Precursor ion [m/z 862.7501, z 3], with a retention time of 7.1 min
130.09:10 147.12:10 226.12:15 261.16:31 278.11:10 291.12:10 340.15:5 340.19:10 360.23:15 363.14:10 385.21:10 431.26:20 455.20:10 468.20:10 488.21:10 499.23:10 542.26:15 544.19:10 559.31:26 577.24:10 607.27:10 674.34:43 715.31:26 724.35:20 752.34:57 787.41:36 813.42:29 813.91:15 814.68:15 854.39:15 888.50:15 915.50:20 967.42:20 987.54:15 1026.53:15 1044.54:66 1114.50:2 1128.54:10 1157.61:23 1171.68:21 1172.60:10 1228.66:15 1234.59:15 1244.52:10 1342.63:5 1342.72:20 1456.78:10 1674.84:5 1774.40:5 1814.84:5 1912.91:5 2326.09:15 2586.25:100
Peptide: HH[Oxidation]QAYVTNYNNALEQLDQAVNK [0.40] or H[Oxidation]HQAYVTNYNNALEQLDQAVNK [0.35]
Annotated peaks, assuming the first: 278.11 = int. NY, 291.12 = b2, 360.23 = y3, 385.21 = y7-18^2, 431.26 = y4, 559.31 = y5, 674.34 = y6, 715.31 = b12^2, 724.35 = a6, 752.34 = b6, 915.50 = y8, 967.42 = b8, 1026.53 = y9-18, 1044.54 = y9, 1157.61 = y10, 1228.66 = y11, 1244.52 = b10, 1342.72 = y12, 1912.91 = b16, 2326.09 = b20

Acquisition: Biological source: Arabidopsis thaliana. Digestion protease: trypsin. The measurements were made on TripleTOF 5600.